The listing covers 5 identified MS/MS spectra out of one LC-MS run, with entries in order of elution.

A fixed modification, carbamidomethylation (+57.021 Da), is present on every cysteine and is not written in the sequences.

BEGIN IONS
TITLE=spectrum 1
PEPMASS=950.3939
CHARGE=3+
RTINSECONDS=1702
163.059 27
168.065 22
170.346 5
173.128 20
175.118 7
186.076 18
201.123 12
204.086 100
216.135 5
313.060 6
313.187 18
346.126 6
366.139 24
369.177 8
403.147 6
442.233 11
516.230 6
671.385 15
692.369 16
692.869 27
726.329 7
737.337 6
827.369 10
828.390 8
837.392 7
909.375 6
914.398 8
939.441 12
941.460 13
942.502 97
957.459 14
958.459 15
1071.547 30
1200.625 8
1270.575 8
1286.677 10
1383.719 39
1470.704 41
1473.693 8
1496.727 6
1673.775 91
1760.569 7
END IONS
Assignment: TVLEN[Glycan:HexNAc2Hex6]STSYEEAK - probable, 90%
Calculated monoisotopic mass: 2848.1643 Da
Mass error: -1.5 ppm
Fragment annotation:
ox HexNAc 204.086
Y1 1673.775
Y0 1470.704
ox HexHexNAc 366.139
ox HexNAc-2H2O 168.065
a(2) 173.128
ox HexNAc-H2O 186.076
b(2) 201.123
y(7) 827.369
y(11) 1270.575
y(8) 914.398
y(6) 726.329
Y1++ 837.392

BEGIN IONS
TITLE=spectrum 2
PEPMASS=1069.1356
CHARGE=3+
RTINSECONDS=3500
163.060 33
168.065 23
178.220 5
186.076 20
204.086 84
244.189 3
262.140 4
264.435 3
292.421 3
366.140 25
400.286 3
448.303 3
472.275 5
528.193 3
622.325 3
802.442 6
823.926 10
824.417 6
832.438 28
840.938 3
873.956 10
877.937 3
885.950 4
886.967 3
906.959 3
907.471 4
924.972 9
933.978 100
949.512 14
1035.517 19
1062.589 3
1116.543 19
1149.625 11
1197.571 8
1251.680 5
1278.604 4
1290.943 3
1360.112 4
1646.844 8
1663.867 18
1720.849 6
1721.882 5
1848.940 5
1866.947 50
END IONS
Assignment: GELN[Glycan:HexNAc2Hex7]TSIFSSRPIDK via the M+1 peak - probable, 90%
Calculated monoisotopic mass: 3203.3862 Da
Fragment annotation:
Y1++ 933.978
ox HexNAc 204.086
Y1 1866.947
Y0++ 832.438
ox HexHexNAc 366.140
ox HexNAc-2H2O 168.065
ox HexNAc-H2O 186.076
Y2++ 1035.517
Y3++ 1116.543
Y0 1663.867
y(8) 949.512
y(10) 1149.625
Y4++ 1197.571
y(7) 802.442
y(4) 472.275
Y5++ 1278.604
y(2) 262.140
ox Hex2HexNAc 528.193
y(9) 1062.589

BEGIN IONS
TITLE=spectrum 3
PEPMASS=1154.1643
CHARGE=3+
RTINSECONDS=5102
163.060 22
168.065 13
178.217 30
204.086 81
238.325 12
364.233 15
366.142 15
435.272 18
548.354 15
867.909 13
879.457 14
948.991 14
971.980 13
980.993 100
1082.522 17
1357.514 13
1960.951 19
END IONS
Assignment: LLHALGGDDFLGM[Oxidation]LN[Glycan:HexNAc2Hex8]R - probable, 90%
Calculated monoisotopic mass: 3459.4744 Da
Mass error: -1.0 ppm
Fragment annotation:
Y1++ 980.993
ox HexNAc 204.086
Y1 1960.951
b(4) 435.272
Y2++ 1082.522
b(5) 548.354
b(3) 364.233
ox HexHexNAc 366.142
Y0++ 879.457
ox HexNAc-2H2O 168.065

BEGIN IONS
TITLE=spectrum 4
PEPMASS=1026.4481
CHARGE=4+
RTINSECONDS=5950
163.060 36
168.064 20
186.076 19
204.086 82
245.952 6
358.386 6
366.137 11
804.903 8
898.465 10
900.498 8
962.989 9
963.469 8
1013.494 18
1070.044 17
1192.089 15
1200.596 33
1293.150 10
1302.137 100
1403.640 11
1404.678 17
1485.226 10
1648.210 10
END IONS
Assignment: FN[Glycan:HexNAc2Hex8]LTETSEAEIHQSFQHLLR - probable, 90%
Calculated monoisotopic mass: 4101.7683 Da
Mass error: -1.2 ppm
Fragment annotation:
Y1++ 1302.137
ox HexNAc 204.086
Y0++ 1200.596
ox HexNAc-2H2O 168.064
ox HexNAc-H2O 186.076
y(17)++ 1013.494
y(18)++ 1070.044
ox HexHexNAc 366.137
y(15)++ 898.465
y(16)++ 962.989
y(7) 900.498

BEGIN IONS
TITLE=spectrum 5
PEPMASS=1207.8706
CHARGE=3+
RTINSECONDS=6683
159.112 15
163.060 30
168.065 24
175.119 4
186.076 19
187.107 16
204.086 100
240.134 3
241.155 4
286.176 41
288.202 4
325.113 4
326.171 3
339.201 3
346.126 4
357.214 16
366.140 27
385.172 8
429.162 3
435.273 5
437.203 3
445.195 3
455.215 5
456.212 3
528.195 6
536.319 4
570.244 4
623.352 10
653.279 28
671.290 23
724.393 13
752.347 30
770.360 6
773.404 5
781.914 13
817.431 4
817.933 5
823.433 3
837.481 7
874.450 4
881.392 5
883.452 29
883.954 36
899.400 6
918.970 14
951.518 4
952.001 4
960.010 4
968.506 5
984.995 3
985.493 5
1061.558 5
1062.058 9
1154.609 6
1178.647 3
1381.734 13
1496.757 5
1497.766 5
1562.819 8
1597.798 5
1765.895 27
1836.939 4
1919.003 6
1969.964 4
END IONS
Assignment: SVVAPATDGGLN[Glycan:HexNAc2Hex8]LTSTFLR - probable, 90%
Calculated monoisotopic mass: 3620.5973 Da
Mass error: -2.0 ppm
Fragment annotation:
ox HexNAc 204.086
b(3) 286.176
ox HexHexNAc 366.140
ox HexNAc-2H2O 168.065
ox HexNAc-H2O 186.076
b(2) 187.107
b(4) 357.214
a(2) 159.112
y(15)++ 781.914
y(6) 724.393
y(5) 623.352
Y1++ isotope 1062.058
int(PATD) 385.172
y(15) 1562.819
y(7) 837.481
ox Hex2HexNAc 528.195
y(16)++ isotope 817.933
y(3) 435.273
y(15)-NH3++ 773.404
b(11) 968.506
Y1++ 1061.558
y(8) 951.518
y(4) 536.319
y(1) 175.119
Y0++ 960.010
y(2) 288.202
y(16)++ 817.431
int(APA) 240.134
y(11) 1178.647
b(4)-H2O 339.201
int(TSTF) 437.203

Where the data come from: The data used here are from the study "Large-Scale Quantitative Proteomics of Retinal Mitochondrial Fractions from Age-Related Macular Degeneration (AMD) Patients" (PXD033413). Organism: Homo sapiens. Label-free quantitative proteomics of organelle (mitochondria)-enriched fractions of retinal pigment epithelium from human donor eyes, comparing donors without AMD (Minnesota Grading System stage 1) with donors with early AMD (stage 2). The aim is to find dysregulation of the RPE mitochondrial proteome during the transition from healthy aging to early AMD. Conditions of this sample: material: retinal pigment epithelium, organelle-enriched fraction; clinical group: no AMD (Minnesota Grading System stage 1). Protein digestion was performed with trypsin. Acquisition instrument: Orbitrap Fusion Lumos.